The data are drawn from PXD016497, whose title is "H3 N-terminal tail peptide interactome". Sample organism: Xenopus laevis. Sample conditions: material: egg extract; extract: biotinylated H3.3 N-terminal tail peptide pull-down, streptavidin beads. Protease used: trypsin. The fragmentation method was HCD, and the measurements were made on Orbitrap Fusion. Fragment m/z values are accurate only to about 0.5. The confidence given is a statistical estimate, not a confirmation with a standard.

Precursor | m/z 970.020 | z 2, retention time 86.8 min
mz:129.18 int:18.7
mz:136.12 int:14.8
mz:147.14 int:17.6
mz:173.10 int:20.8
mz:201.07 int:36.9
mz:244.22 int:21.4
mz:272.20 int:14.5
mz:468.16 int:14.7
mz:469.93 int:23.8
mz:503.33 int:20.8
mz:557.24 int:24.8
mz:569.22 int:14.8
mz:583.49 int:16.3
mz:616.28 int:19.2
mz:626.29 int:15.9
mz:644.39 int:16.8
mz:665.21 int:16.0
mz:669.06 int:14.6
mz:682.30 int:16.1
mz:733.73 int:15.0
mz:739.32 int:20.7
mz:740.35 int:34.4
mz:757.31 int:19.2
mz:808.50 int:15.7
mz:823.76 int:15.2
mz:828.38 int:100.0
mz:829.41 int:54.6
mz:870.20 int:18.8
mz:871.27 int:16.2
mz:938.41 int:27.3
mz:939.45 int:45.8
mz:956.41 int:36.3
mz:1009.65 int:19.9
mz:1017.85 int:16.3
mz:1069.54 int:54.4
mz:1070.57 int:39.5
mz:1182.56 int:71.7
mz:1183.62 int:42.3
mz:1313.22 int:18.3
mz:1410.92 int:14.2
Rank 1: SLAEENLLLQPDLENLK
Certainty: confident
Modifications: none
Matched intensity: 73%
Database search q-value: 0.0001
Stretches of unproven order: S1-L2, E4-N6, P11-D12, E14-L16
Interpreted peaks:
- y7, 828.38
- y10, 1182.56
- y7+i, 829.41
- y9, 1069.54
- y8-NH3, 939.45
- y10+i, 1183.62
- y9+i, 1070.57
- b2, 201.07
- y8, 956.41
- b7-NH3, 740.35
- y8-H2O, 938.41
- y8-H2O²⁺, 469.93
- a3, 244.22
- y4, 503.33
- a2, 173.10
- b7-H2O, 739.32
- y5, 616.28
- b7, 757.31
- y15²⁺ or b8, 870.20
- y1, 147.14
- b6, 644.39
- b6-H2O, 626.29
- b3, 272.20